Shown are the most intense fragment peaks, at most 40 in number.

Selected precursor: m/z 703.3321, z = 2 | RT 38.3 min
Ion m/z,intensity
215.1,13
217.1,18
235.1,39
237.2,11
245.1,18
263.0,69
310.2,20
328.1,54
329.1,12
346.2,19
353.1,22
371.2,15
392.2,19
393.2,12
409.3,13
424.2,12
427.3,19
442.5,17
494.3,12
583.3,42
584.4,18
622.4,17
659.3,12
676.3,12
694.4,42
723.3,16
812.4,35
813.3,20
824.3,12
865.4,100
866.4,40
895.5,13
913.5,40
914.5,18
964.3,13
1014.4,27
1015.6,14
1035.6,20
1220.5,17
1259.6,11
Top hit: FDETTTQGVVHTA 99%
Molecular formula: C60H92N16O23
Calculated monoisotopic mass: 1404.6521 Da
Share of listed intensity explained: 55%
Cleavages seen: 7 of 12
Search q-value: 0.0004
Observed mass: 1404.650 Da
Residues the ladder does not order: F1-D2, T6-Q7, G8-V9, H11-A13
Peak annotations: a2+ = 235.1, b2-H2O+ = 245.1, b2+ = 263.0, y3-H2O+ = 310.2, y3+ = 328.1, b3+ = 392.2, y4-H2O+ = 409.3, y4+ = 427.3, y6+ = 583.3, y6+ iso1 = 584.4, p-H2O++ = 694.4, y8+ = 812.4, y8+ iso1 = 813.3, y9-H2O+ = 895.5, y9+ = 913.5, y9+ iso1 = 914.5, y10+ = 1014.4, y10+ iso1 = 1015.6

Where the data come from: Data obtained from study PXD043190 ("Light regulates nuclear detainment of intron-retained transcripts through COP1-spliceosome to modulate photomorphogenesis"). Material from Arabidopsis thaliana was analysed. Sample conditions: genotype: DCS6 overexpression (YFP tag); treatment: immunoprecipitation bait DCS6 (YFP tag). Proteolysis was carried out with trypsin. The measurements used Orbitrap Fusion as the mass spectrometer and HCD for fragmentation. Low-resolution MS/MS; allow 0.5 m/z on fragment masses.